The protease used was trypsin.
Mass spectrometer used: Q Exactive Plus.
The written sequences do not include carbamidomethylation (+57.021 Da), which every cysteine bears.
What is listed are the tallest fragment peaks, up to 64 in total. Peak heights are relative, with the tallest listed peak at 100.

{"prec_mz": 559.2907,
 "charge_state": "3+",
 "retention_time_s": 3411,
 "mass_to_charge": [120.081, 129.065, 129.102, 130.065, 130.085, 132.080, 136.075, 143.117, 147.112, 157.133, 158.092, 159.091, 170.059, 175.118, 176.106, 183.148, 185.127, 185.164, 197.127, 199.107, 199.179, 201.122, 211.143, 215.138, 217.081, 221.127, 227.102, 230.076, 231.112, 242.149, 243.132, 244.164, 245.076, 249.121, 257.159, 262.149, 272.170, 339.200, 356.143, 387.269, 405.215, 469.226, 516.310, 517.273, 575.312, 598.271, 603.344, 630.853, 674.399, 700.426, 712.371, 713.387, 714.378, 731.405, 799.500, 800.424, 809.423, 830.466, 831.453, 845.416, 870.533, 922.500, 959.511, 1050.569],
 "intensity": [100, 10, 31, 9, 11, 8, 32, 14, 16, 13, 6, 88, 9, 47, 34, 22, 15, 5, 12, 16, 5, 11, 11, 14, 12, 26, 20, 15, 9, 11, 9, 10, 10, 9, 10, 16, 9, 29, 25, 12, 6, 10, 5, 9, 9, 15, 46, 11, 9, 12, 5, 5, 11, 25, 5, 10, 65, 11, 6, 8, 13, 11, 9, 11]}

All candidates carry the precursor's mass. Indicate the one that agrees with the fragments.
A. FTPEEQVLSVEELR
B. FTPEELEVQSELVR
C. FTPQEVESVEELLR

B, that is, FTPEELEVQSELVR.

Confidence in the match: 99%
Peak annotations: y1 = 175.118; y3 = 387.269; y4 = 516.310; y5 = 603.344; y6 = 731.405; y7 = 830.466; y8 = 959.511; y12++ = 714.378; b2 = 249.121; y1-NH3 = 158.092; y2-NH3 = 257.159; y6-H2O = 713.387; b2-H2O = 231.112; a2 = 221.127; PEE internal = 356.143; PEEL internal = 469.226; PEELE internal = 598.271; imm(F) = 120.081